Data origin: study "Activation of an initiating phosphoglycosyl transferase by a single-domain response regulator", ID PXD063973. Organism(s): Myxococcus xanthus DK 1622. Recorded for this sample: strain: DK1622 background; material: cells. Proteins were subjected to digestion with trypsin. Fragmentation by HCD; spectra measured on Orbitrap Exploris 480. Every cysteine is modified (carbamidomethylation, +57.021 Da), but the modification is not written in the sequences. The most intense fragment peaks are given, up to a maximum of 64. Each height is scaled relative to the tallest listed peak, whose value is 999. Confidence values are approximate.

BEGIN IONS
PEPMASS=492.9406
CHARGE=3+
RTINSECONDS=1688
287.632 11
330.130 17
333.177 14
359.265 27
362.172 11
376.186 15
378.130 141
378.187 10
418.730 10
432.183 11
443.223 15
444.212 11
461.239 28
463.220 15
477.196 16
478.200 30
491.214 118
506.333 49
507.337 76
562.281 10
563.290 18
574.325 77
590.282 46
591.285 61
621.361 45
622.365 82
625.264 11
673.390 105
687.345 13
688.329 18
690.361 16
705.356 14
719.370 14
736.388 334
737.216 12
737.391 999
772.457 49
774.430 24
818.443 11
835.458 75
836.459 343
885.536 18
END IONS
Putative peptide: AAANYTLVVLQDAK
Confidence: 0.90
Lower-ranked matches: none close
Mods: none
Calculated monoisotopic mass: 1475.7984 Da
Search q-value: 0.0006
Source protein: Tetratricopeptide repeat protein (MXAN_4870, Q1D2U5)
Protein's organism: Myxococcus xanthus
Precursor neutral mass: 1475.800 Da
Residues whose order the peaks leave open: A1-T6, D12-K14
Labelled peaks: y6 at 673.390 | y5 at 574.325 | y7 at 772.457 | y4 at 461.239 | b7-NH3 at 688.329 | y8 at 885.536 | y4-H2O at 443.223 | y3 at 333.177 | b7 at 705.356 | b7-H2O at 687.345 | y4-NH3 at 444.212